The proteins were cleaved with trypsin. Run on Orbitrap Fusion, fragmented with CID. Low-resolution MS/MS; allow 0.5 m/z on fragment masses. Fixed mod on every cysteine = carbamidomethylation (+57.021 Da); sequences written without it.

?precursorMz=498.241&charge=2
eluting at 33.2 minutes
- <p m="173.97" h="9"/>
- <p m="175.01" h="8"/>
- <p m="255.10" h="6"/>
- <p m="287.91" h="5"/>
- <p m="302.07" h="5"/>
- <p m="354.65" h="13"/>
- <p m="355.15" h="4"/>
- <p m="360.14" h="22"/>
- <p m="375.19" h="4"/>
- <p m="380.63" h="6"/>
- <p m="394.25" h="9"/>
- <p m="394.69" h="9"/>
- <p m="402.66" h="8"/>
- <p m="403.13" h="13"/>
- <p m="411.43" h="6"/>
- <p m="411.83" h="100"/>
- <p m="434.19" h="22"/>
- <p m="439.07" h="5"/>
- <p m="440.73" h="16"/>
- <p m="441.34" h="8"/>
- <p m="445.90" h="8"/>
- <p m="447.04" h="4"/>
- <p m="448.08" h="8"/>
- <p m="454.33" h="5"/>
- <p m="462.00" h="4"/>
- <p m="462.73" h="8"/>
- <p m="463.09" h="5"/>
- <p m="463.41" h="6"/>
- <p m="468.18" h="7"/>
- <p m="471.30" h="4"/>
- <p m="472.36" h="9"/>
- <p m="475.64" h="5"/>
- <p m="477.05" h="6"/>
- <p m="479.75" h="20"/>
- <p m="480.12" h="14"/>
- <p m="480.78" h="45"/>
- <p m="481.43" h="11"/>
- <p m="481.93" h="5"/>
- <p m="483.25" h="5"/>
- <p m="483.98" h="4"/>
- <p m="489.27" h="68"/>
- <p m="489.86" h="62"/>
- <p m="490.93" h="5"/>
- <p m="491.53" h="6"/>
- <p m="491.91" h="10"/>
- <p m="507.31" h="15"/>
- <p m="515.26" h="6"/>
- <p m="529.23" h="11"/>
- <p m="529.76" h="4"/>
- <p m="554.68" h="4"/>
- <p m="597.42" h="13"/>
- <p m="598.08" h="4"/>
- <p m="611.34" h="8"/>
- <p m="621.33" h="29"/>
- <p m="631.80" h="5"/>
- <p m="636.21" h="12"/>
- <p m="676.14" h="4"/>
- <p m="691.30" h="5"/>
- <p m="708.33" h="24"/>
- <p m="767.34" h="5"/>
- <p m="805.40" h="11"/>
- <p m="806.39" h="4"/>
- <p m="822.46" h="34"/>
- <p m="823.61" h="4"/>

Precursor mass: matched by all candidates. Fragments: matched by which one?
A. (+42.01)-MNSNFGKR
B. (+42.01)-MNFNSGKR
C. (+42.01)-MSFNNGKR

The answer is A, (+42.01)-MNSNFGKR. b and y ions with a match: 14 for A, 11 for B and 7 for C.

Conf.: almost certain
Peak identities: y3 360.14, y4 507.31, y5 621.33, y6 708.33, y6++ 354.65, y7 822.46, y7++ 411.83, b1 173.97, b3 375.19, b5 636.21, y6-NH3 691.30, y7-NH3 805.40, b6-NH3 676.14, parent-H2O++ 489.27, y7-NH3 13C 806.39, y7 13C 823.61